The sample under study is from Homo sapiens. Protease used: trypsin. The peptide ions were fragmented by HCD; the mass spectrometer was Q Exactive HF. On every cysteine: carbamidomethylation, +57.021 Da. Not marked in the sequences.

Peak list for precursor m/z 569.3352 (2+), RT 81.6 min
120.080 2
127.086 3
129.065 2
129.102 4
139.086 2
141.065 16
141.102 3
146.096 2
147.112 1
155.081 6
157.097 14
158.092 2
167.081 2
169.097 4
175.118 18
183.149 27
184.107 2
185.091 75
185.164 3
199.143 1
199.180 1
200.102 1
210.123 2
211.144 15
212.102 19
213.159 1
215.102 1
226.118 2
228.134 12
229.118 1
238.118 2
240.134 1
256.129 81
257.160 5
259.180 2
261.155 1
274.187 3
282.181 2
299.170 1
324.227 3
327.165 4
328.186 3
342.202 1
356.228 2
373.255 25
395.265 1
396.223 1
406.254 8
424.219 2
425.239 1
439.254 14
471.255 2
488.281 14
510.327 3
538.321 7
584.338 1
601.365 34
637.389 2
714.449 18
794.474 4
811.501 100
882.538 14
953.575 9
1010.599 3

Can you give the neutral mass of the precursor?
Result 1136.656 Da; calc: (m/z − 1.00728) × 2.

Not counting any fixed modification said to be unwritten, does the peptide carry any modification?
Yes. Modification list: an acetaldehyde adduct on the N-terminus.

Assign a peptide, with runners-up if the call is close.
- [Delta:H(2)C(2)]-TGAAPIIDVVR, probability 0.90

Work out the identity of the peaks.
811.501 -> y7; 256.129 -> b3; 185.091 -> b2; 601.365 -> y5; 183.149 -> int. PI-CO; 373.255 -> y3; 714.449 -> y6; 175.118 -> y1; 211.144 -> int. PI; 882.538 -> y8; 157.097 -> a2; 439.254 -> int. PIID; 488.281 -> y4; 228.134 -> a3; 953.575 -> y9; 406.254 -> y7++; 538.321 -> int. PIIDV; 257.160 -> y2-NH3; 327.165 -> b4; 169.097 -> int. AP; 794.474 -> y7-NH3; 324.227 -> int. PII; 274.187 -> y2; 141.102 -> int. AP-CO; 1010.599 -> y10; 328.186 -> int. IDV; 424.219 -> b5; 158.092 -> y1-NH3; 167.081 -> b2-H2O; 471.255 -> y4-NH3; 129.065 -> int. GA; 282.181 -> int. API; 637.389 -> int. PIIDVV; 356.228 -> y3-NH3; 238.118 -> b3-H2O; 342.202 -> int. IID; 215.102 -> int. DV; 584.338 -> y5-NH3; 395.265 -> int. APII; 240.134 -> int. AAP; 229.118 -> int. ID; 200.102 -> int. GAA; 299.170 -> a4; 199.143 -> int. VV; 396.223 -> a5

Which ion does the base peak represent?
It is y7 at m/z 811.501: the last 7 residues (PIIDVVR), charge 1+.

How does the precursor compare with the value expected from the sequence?
Calculated m/z 569.3350 implies an error of +0.4 ppm.